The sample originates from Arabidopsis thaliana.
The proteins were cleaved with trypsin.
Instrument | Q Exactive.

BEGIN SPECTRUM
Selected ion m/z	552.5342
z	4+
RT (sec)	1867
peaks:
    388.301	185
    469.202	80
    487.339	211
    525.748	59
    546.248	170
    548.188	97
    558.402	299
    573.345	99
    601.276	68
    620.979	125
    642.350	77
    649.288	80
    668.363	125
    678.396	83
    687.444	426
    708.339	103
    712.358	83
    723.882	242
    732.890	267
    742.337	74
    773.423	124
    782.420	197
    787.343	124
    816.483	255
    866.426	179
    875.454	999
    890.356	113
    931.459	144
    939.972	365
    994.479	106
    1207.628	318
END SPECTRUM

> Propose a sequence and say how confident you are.
SQLEDAVEKEDFEEAVKLK (confidence 0.99)

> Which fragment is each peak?
388.30 is y3+; 558.40 is y5+; 668.36 is y11++; 687.44 is y6+; 723.88 is y12-H2O++; 732.89 is y12++; 773.42 is y13-H2O++; 782.42 is y13++; 816.48 is y7+; 875.45 is y15++; 931.46 is y16-NH3++; 939.97 is y16++; 1207.63 is y10+

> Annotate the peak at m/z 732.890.
Assignment for m/z 732.890: y12++, i.e. the last 12 residues (EKEDFEEAVKLK), charge 2+.

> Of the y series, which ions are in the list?
y3, y5, y6, y7, y10, y11, y12, y13, y15 and y16.

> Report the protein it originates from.
Protein EXECUTER 2, chloroplastic (EX2, Q94AT5), residues 111 to 129; number of other genes with the same peptide: 2.

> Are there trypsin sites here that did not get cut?
Total missed: 2 (after K9 and K17).